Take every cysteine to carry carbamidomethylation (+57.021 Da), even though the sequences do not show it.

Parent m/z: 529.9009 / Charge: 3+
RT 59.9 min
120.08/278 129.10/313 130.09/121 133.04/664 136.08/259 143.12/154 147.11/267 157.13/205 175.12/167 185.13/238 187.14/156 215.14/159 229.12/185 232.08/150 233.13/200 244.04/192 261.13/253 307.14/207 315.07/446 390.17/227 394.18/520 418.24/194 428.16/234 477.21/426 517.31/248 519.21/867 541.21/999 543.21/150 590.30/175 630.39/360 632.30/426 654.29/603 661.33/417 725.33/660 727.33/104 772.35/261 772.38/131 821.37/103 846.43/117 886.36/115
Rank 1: M(ox)IEEIACAIM(ox)SCK 99%
Mods: oxidation on M1 and oxidation on M10
Calculated mass: 1586.6813 Da
Bonds covered: 10 of 12
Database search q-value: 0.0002
Order taken from the database: M1-I2, A6-C7
Explained peaks: 147.11 y1 | 307.14 y2 | 394.18 y3 | 541.21 y4 | 654.29 y5 | 725.33 y6 | 261.13 b2 | 390.17 b3 | 519.21 b4 | 632.30 b5 | 129.10 y1-H2O | 130.09 y1-NH3 | 477.21 y4-CH4SO | 590.30 y5-CH4SO | 661.33 y6-CH4SO | 821.37 y7-CH4SO | 233.13 a2 | 157.13 internal IA-CO | 185.13 internal IA | 232.08 internal AC | 133.04 immonium C(cam)

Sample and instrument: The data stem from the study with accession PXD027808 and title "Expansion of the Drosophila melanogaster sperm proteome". Organism: Drosophila melanogaster. Experimental condition: strain: w1118; material: sperm from seminal vesicles; time: 7 days old; medium: cornmeal medium. Digestion of the proteins employed trypsin. MS used: Q Exactive.